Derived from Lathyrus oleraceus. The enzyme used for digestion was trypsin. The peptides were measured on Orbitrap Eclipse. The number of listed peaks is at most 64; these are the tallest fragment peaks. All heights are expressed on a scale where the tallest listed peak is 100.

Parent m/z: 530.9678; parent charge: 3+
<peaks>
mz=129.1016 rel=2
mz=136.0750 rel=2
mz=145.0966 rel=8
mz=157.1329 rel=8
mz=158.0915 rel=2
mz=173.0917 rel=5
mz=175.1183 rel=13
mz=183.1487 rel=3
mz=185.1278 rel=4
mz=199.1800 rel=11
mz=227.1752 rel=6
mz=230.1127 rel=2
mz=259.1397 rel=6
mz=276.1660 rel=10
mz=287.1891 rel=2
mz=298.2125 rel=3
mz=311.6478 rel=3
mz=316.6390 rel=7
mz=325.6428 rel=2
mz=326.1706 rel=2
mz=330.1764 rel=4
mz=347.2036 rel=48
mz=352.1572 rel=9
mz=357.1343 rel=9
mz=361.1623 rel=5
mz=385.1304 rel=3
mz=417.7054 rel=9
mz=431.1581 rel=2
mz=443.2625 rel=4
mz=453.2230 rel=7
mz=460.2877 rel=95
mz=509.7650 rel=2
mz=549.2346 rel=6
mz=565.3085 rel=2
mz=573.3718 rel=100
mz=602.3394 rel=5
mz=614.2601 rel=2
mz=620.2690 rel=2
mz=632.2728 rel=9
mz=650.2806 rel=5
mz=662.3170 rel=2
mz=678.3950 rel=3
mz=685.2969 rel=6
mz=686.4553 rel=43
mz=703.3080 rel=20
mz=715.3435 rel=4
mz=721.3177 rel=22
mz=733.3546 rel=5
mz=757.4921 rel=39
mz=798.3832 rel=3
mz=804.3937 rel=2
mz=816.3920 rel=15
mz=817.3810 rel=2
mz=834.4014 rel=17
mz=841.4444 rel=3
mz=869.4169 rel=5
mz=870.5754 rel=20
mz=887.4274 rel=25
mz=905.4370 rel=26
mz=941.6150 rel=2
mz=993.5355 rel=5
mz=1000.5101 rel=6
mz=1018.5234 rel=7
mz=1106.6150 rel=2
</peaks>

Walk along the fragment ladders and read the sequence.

A neutral mass of 1589.882 Da follows from the precursor at m/z 530.9678 with charge 3+.

y series read C-terminus first; origin at water plus a proton (19.018):
y1 175.1183: +156.1005 = R
y2 276.1660: +101.0477 = T
y3 347.2036: +71.0376 = A
y4 460.2877: +113.0841 = L/I
y5 573.3718: +113.0841 = L/I
y6 686.4553: +113.0835 = L/I
y7 757.4921: +71.0368 = A
y8 870.5754: +113.0833 = L/I
y9 941.6150: +71.0396 = A
Mass difference, last y ion to MH+: 649.27 = a gap that this step does not resolve

b series, N-terminal end first, starting from the mass of a proton (1.007):
b2 173.0917: +172.0844 = a gap that could be A + T
b ion 549.2346: +376.1429 = a gap that this step does not resolve
b ion 650.2806: +101.0460 = T
b ion 721.3177: +71.0371 = A
b ion 834.4014: +113.0837 = L/I
b ion 905.4370: +71.0356 = A
b ion 1018.5234: +113.0864 = L/I

From these steps alone: {172.0844}{376.1429}TALALLLATR. I and L are not distinguished.

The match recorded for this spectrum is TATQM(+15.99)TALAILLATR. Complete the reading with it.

- TA: calculated 172.085, observed 172.0844
- TQM(+15.99): calculated 376.142, observed 376.1429
The peptide's calculated mass is 1589.881 Da.

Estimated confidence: confident
Peak identities:
* 175.1183 = y1
* 276.1660 = y2
* 347.2036 = y3
* 460.2877 = y4
* 573.3718 = y5
* 287.1891 = y5++
* 686.4553 = y6
* 757.4921 = y7
* 870.5754 = y8
* 941.6150 = y9
* 173.0917 = b2
* 549.2346 = b5
* 650.2806 = b6
* 721.3177 = b7
* 834.4014 = b8
* 905.4370 = b9
* 1018.5234 = b10
* 158.0915 = y1-NH3
* 259.1397 = y2-NH3
* 330.1764 = y3-NH3
* 443.2625 = y4-NH3
* 632.2728 = b6-H2O
* 703.3080 = b7-H2O
* 816.3920 = b8-H2O
* 817.3810 = b8-NH3
* 841.4444 = b9-CH4SO
* 887.4274 = b9-H2O
* 1000.5101 = b10-H2O
* 145.0966 = a2
* 157.1329 = internal AL-CO
* 185.1278 = internal AL
* 199.1800 = internal IL-CO
* 227.1752 = internal IL
* 230.1127 = internal TQ
* 298.2125 = internal LAI